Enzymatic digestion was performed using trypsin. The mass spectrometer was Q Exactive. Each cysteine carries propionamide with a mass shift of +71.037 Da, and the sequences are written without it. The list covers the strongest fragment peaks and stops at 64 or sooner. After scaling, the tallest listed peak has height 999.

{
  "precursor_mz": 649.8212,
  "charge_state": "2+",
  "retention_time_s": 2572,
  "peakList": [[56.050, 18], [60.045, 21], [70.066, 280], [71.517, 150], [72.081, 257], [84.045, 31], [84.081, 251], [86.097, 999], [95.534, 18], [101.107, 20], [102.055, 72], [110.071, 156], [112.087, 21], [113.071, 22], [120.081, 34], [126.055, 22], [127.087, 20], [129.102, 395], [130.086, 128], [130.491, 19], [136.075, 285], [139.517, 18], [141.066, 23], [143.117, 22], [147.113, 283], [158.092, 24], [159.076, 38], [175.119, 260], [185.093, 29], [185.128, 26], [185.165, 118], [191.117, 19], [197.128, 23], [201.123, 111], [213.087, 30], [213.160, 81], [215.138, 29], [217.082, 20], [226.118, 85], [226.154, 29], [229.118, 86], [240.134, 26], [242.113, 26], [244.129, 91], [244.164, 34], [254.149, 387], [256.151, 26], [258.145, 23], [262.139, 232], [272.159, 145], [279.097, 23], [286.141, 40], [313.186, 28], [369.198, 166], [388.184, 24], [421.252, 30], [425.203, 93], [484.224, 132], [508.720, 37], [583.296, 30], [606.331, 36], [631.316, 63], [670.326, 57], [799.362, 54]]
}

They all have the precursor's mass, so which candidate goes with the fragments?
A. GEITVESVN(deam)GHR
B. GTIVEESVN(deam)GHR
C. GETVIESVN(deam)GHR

B fits best. b and y ions matched in the spectrum: 6 for A, 8 for B and 6 for C.

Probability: 99%
Fragment assignments:
- 60.045: immonium S
- 72.081: immonium V
- 84.045: immonium E-H2O
- 86.097: immonium L/I
- 102.055: immonium E
- 110.071: immonium H
- 112.087: immonium R-NH3
- 141.066: b2-H2O+
- 158.092: y1-NH3+
- 159.076: b2+
- 175.119: y1+
- 185.165: internal-IV-CO
- 197.128: internal-TI-H2O
- 201.123: internal-VE-CO
- 213.160: internal-IV
- 215.138: internal-TI
- 217.082: internal-ES
- 229.118: internal-VE
- 244.164: a3+
- 254.149: b3-H2O+
- 272.159: b3+
- 369.198: y3+
- 484.224: y4+
- 583.296: y5+
- 670.326: y6+
- 799.362: y7+